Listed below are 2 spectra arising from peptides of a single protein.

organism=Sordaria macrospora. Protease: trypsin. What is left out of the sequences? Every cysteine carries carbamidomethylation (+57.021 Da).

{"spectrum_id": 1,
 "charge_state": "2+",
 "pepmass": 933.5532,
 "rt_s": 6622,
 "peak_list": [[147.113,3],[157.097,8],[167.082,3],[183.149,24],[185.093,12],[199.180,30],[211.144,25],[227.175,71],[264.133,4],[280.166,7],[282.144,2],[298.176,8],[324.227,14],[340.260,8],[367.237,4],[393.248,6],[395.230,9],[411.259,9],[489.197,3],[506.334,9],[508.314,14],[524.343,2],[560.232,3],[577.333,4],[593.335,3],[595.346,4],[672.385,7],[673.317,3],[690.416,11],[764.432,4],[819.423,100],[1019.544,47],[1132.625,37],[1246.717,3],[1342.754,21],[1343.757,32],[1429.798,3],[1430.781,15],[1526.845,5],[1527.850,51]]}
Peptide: LLLPSPILSIPEFN[+0.9840]ALK, probability 0.90
Annotation: 819.423 is y7, 227.175 is b2, 1019.544 is y9, 1132.625 is y10, 1343.757 is y12 iso1, 199.180 is a2, 211.144 is LP internal, 183.149 is LP-CO internal, 1342.754 is y12, 508.314 is PSPIL internal, 324.227 is LLP internal, 185.093 is PS internal, 395.230 is LPSP internal, 506.334 is b5-H2O, 411.259 is LLPS internal, 157.097 is PS-CO internal, 340.260 is b3, 298.176 is LPS internal, 280.166 is LPS-H2O internal, 1526.845 is y14, 264.133 is PSP-H2O internal, 595.346 is PSPILS internal, 147.113 is y1, 673.317 is PEFN[+0.9840]AL internal, 593.335 is y5, 1429.798 is y13, 489.197 is PEFN[+0.9840] internal, 167.082 is PS-H2O internal, 560.232 is PEFN[+0.9840]A internal, 282.144 is PSP internal, 524.343 is b5

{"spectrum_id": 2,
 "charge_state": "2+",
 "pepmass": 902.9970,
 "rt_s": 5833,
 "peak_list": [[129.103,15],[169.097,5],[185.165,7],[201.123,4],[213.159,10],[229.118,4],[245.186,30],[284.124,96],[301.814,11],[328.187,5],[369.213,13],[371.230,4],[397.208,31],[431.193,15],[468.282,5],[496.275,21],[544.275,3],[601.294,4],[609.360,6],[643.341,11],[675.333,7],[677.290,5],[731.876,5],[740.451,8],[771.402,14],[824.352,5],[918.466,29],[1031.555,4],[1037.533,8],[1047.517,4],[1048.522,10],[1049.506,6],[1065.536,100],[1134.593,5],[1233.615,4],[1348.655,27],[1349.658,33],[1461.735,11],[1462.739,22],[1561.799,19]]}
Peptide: KIEGSQQFFPADLVLL, probability 0.99
Annotation: 1065.536 is b9, 284.124 is PAD internal, 1349.658 is b12 iso1, 397.208 is PADL internal, 245.186 is y2, 918.466 is b8, 1348.655 is b12, 496.275 is PADLV internal, 431.193 is FPAD internal, 771.402 is b7, 1461.735 is b13, 643.341 is b6, 1048.522 is b9-NH3, 213.159 is LV internal, 740.451 is y7, 185.165 is LV-CO internal, 609.360 is PADLVL internal, 169.097 is PA internal, 328.187 is DLV internal, 229.118 is DL internal, 371.230 is b3, 201.123 is DL-CO internal, 1233.615 is b11, 1047.517 is b9-H2O

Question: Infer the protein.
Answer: Glutamate synthase [NADH] (SMACR_02431, A0A8S8ZNE8).